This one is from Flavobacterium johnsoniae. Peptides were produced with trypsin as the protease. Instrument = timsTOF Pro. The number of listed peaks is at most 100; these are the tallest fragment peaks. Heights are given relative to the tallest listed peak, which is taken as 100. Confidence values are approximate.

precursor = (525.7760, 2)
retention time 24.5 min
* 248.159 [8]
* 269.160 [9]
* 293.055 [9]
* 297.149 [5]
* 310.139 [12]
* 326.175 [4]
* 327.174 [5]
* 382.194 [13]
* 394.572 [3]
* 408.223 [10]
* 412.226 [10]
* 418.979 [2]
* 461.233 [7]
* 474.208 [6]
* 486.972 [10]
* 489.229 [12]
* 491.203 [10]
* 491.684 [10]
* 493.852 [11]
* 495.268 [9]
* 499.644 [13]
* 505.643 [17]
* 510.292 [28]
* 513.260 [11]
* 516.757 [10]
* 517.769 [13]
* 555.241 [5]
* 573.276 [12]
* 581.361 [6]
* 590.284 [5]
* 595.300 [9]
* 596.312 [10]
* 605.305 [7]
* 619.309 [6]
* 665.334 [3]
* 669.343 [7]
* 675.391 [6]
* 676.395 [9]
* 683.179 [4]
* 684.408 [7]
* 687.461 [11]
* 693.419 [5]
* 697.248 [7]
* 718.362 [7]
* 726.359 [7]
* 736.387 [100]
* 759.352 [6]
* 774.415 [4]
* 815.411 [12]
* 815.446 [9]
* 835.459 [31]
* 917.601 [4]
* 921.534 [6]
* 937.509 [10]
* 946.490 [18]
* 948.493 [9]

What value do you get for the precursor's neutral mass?
1049.537 Da, obtained as 2 × (m/z − 1.00728).

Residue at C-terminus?
Lysine [K].

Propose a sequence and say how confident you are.
1. NTVPEVYTK | 0.99

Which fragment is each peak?
248.159: y2 | 412.226: b4 | 510.292: y4 | 590.284: int(PEVYT) | 736.387: y6 | 835.459: y7

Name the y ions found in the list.
y2, y4, y6 and y7.

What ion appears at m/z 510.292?
The signal at m/z 510.292 is annotated y4: the last 4 residues (VYTK), charge 1+.